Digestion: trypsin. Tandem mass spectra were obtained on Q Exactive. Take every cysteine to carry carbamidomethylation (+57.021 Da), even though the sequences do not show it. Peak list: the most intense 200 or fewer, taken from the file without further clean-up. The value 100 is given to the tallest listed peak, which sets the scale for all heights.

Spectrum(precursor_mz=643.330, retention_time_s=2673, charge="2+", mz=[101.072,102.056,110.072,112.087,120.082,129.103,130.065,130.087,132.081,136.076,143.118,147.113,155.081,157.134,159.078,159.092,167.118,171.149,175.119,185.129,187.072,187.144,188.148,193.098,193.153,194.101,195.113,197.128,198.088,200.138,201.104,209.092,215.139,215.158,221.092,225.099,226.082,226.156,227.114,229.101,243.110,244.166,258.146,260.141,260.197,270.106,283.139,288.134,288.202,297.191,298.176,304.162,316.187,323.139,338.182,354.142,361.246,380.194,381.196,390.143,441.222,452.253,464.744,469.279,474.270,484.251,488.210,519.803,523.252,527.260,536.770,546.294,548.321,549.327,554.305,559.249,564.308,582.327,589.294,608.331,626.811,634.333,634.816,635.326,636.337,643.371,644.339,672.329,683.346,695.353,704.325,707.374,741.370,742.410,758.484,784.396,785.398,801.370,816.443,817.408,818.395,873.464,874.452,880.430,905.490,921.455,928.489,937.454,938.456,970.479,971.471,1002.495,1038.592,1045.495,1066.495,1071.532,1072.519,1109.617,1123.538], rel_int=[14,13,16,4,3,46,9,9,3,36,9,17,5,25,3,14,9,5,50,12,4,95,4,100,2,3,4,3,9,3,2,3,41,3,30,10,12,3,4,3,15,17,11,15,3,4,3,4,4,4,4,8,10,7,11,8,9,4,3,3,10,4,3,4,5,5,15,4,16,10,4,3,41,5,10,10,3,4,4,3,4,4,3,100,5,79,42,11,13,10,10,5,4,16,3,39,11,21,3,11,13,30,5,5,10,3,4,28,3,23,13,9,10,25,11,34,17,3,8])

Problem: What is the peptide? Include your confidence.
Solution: TLTWTELHER [0.99]

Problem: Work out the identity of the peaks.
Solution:
175.119: y1 +R
304.162: y2 +E
441.222: y3 +H
554.305: y4 +L
683.346: y5 +E
784.396: y6 +T
970.479: y7 +W
1071.532: y8 +T
215.139: b2 +TL
316.187: b3 +T
527.260: y8-H2O++
197.128: b2-H2O
298.176: b3-H2O
187.144: a2
634.333: precursor-H2O++
634.816: precursor-NH3++
380.194: internal ELH
102.056: Imm-E
110.072: Imm-H
112.087: Imm-R-NH3
159.092: Imm-W
188.148: a2 iso1
785.398: y6 iso1

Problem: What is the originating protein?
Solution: AMP-dependent synthetase and ligase (Pden_2005, A1B3K3), residues 59 to 68.

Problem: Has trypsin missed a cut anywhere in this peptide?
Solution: Zero missed sites.